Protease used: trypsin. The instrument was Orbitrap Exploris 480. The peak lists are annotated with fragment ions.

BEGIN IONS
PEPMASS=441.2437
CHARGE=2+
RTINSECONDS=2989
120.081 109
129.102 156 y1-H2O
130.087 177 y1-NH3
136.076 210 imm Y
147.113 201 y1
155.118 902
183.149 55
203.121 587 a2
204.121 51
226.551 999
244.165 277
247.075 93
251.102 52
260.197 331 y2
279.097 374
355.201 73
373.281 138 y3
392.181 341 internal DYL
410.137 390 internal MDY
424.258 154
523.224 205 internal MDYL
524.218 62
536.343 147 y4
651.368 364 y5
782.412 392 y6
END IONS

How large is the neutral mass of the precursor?
880.473 Da, found by subtracting 1.00728 from the m/z and multiplying the difference by 2.

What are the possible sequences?
1. VMDYLIK, probability 99%

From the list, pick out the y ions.
y1, y2, y3, y4, y5 and y6.

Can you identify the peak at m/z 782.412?
Ion y6 is the peak at m/z 782.412: the last 6 residues (MDYLIK), charge 1+.

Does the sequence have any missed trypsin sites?
No, none.